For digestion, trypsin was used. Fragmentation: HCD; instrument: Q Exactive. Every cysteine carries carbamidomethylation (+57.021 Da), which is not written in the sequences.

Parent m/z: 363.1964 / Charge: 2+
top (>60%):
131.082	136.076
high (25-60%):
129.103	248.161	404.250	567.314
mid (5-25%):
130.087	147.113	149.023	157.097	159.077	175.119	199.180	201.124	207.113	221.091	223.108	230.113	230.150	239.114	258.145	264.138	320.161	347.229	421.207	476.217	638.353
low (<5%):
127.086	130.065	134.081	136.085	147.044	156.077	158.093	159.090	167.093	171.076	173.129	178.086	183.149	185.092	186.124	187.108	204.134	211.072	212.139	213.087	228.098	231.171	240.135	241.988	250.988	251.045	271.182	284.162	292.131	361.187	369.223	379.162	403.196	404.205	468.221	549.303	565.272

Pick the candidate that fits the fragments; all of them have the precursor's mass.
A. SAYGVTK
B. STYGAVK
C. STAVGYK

A, SAYGVTK. The number of matched b and y ions is 9 for A, 2 for B and 2 for C.

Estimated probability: 0.99
Fragment ions: 147.113 is y1+, 248.161 is y2+, 347.229 is y3+, 404.250 is y4+, 567.314 is y5+, 284.162 is y5++, 638.353 is y6+, 159.077 is b2+, 379.162 is b4+, 129.103 is y1-H2O+, 130.087 is y1-NH3+, 230.150 is y2-H2O+, 549.303 is y5-H2O+, 131.082 is a2+, 157.097 is int GV, 173.129 is int VT-CO, 201.124 is int VT, 221.091 is int YG, 240.135 is int GVT-H2O, 258.145 is int GVT, 292.131 is int AYG, 320.161 is int YGV, 421.207 is int YGVT, 136.076 is Imm-Y